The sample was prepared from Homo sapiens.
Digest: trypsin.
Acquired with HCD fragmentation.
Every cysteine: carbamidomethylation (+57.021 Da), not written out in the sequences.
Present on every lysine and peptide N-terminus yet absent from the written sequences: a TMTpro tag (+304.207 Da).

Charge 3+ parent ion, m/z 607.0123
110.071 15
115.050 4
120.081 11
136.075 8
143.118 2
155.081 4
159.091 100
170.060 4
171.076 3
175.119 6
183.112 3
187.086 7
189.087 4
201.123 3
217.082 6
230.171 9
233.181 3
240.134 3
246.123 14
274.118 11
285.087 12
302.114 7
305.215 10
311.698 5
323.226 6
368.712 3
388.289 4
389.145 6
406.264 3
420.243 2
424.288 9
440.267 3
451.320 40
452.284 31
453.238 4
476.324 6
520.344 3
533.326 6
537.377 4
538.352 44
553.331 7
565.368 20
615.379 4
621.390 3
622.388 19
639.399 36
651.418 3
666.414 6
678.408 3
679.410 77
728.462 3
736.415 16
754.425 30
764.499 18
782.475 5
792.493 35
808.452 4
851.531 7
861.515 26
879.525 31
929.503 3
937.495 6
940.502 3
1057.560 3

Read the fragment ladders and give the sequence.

For the precursor at m/z 607.0123 in charge state 3+, the neutral mass is 1818.015 Da.

The y-ion series, read from the C-terminus, with a start of 19.018 (water plus a proton):
y1 451.320: +432.302 = K(+304.21)
y2 538.352: +87.032 = S
y3 639.399: +101.047 = T
y4 754.425: +115.026 = D
y5 940.502: +186.077 = W
The gap from the last y ion to the whole peptide (MH+) is 878.52, which corresponds to a gap that this step does not resolve

Take a proton (1.007) as the start and read the b series from the N-terminus:
b1 452.284: +451.277 = F with the terminal +304.21
b2 565.368: +113.084 = L/I
b3 622.388: +57.020 = G
b4 679.410: +57.022 = G
b5 792.493: +113.083 = L/I
b6 879.525: +87.032 = S

FIGGLSWDTSK, calculated mass 1818.017 Da, is the peptide that was matched. These steps cannot tell L from I.

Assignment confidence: near certain, 99%
Explained peaks: 115.050 int GG, 120.081 immonium F, 159.091 immonium W, 171.076 int TS-H2O, 183.112 int LS-H2O, 189.087 int TS, 201.123 int LS, 217.082 int DT, 246.123 int SW-CO, 274.118 int SW, 302.114 int WD, 305.215 tag ion, 368.712 y4-H2O++, 389.145 int SWD, 424.288 a1+, 451.320 y1+, 452.284 b1+, 520.344 y2-H2O+, 537.377 a2+, 538.352 y2+, 565.368 b2+, 621.390 y3-H2O+, 622.388 b3+, 639.399 y3+, 651.418 a4+, 679.410 b4+, 736.415 y4-H2O+, 754.425 y4+, 764.499 a5+, 792.493 b5+, 851.531 a6+, 861.515 b6-H2O+, 879.525 b6+, 940.502 y5+